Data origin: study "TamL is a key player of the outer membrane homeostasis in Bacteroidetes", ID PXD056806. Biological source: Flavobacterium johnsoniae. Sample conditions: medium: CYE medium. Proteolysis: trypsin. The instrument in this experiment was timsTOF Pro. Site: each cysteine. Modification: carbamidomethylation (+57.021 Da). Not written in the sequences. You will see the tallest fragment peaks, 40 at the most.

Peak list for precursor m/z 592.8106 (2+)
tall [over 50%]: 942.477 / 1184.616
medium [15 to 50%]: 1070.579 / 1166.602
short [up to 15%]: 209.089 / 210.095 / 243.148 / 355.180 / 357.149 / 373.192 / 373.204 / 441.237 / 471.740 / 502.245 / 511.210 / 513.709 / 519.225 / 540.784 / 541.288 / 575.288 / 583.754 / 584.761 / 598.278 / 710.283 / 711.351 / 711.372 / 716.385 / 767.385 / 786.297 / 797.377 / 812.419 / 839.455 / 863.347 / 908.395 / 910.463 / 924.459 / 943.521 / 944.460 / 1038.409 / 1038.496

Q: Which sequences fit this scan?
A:
#1 NKPEEITPEK (prob. 99%)

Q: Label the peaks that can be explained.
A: b2 243.148, y3 373.204, int EITP 441.237, y8²⁺ 471.740, b5 598.278, b6 711.372, y6 716.385, b7 812.419, y8-H2O 924.459, y8 942.477, b9 1038.496, y9 1070.579, parent 1184.616